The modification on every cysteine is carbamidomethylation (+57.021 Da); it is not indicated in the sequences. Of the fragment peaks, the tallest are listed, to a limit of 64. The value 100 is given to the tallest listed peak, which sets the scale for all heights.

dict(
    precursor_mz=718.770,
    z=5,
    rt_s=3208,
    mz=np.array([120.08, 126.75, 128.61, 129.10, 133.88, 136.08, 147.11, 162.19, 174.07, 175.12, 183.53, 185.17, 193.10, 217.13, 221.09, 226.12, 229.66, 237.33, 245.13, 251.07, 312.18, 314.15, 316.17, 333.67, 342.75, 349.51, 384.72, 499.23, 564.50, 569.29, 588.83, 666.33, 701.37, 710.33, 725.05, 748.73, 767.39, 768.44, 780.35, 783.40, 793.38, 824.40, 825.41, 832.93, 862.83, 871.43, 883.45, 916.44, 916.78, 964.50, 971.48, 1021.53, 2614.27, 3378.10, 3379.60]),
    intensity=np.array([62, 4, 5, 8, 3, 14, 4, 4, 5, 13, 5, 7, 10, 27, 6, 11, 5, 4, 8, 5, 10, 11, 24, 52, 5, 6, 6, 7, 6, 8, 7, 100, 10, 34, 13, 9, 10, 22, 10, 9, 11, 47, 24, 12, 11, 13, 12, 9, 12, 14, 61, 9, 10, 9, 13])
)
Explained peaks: 175.12 [y1] | 312.18 [y2] | 569.29 [y4] | 666.33 [y5] | 333.67 [y5^2] | 767.39 [y6] | 824.40 [y7] | 971.48 [y8] | 217.13 [PF-CO internal] | 226.12 [PQ internal] | 245.13 [PF internal] | 120.08 [Imm-F]
Best candidate: GSPFAIVITQQHQIHRSCTVNIMFGTPQEHR (weak)

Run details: Derived from Homo sapiens. Fragmentation type: HCD.